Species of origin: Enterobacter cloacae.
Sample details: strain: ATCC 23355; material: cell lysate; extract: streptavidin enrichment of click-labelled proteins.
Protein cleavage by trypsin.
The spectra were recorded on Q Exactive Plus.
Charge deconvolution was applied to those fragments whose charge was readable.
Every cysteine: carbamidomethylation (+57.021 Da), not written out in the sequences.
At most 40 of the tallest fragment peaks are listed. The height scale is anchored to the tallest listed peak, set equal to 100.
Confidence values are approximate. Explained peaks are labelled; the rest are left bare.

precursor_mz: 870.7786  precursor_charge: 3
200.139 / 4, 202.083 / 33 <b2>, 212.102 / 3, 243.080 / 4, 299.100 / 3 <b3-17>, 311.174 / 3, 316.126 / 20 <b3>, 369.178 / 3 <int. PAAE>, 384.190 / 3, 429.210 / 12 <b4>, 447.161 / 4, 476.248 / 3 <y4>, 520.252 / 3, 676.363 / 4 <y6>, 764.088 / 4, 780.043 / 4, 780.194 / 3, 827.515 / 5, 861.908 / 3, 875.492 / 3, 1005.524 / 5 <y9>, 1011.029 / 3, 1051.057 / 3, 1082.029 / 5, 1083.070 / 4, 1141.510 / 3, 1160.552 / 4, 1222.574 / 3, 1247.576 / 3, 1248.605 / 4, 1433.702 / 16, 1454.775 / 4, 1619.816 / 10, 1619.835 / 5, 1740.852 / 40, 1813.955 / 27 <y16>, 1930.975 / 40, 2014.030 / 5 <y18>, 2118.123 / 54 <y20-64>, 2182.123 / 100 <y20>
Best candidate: NSNLPAAEPLKM(+15.99)SHVESLLSSNQK
Chance of being right: 0.90
Other candidates: n/a
Modified residues: oxidation on M12; Elemental formula: C110H184N32O39S; Monoisotopic mass: 2609.3119 Da; Intensity explained: 58%; Bonds covered: 8 of 23; Measured neutral mass: 2609.314 Da